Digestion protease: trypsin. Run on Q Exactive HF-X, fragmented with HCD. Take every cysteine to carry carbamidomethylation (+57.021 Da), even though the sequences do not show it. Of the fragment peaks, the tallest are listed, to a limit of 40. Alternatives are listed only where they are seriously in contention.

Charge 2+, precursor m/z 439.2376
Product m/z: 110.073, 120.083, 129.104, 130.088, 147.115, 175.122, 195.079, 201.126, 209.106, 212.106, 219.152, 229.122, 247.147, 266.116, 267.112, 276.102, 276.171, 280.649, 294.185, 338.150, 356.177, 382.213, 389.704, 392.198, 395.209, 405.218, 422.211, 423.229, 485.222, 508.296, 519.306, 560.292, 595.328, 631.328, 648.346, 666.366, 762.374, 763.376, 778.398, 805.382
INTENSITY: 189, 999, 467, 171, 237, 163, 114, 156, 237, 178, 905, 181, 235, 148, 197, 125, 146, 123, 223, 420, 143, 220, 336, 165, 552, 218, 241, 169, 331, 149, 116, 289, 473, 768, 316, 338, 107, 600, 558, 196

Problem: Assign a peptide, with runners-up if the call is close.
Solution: {"VFAHEFK": 0.99}

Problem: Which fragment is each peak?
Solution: 110.07: imm(H), 120.08: imm(F), 129.10: y1-H2O, 130.09: y1-NH3, 147.12: y1, 209.11: int AH, 219.15: a2, 247.15: b2, 267.11: int HE, 280.65: y4++, 294.19: y2, 338.15: int AHE, 356.18: int FAH, 389.70: y6++, 405.22: y3-H2O, 423.23: y3, 485.22: int FAHE, 560.29: y4, 631.33: y5, 778.40: y6

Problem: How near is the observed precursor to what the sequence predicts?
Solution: We calculate m/z 439.2320, so the error is +12.8 ppm.